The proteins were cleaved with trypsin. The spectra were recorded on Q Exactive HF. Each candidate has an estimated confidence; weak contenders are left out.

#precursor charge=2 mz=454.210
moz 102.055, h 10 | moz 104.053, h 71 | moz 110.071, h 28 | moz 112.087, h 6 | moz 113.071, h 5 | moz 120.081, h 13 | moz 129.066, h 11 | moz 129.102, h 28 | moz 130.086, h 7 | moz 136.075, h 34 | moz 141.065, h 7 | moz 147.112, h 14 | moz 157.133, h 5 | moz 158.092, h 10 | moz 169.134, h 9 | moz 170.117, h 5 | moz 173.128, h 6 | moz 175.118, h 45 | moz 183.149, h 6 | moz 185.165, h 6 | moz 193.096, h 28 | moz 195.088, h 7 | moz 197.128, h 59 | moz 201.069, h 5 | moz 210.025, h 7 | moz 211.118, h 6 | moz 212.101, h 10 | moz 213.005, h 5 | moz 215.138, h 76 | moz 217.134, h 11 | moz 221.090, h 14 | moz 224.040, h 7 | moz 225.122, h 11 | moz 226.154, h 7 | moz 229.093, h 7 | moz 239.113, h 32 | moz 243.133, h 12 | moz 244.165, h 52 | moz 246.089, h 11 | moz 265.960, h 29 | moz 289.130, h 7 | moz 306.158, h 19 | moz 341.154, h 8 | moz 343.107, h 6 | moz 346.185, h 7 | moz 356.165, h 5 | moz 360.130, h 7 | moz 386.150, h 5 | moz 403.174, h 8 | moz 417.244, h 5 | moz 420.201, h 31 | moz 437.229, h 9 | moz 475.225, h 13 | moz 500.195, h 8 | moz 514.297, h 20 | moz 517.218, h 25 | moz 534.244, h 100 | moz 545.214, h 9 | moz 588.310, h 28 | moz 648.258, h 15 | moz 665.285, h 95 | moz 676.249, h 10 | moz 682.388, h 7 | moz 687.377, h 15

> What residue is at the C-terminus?
Arginine (R).

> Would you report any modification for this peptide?
Modifications to report: none.

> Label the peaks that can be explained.
y1 = 175.118 | y2 = 306.158 | y3 = 420.201 | y4 = 534.244 | y5 = 665.285 | b2 = 243.133 | y1-NH3 = 158.092 | y2-NH3 = 289.130 | y3-NH3 = 403.174 | y4-NH3 = 517.218 | y5-NH3 = 648.258 | b2-H2O = 225.122 | b3-H2O = 356.165 | a1 = 102.055 | a2 = 215.138 | internal-NN = 229.093 | internal-MN = 246.089 | internal-MNN = 360.130 | M immonium = 104.053 | R-NH3 immonium = 112.087

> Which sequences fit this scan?
ELMNNMR
Match probability: 99%
Not ruled out: none close

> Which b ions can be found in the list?
b2.

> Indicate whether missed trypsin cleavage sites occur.
It has none.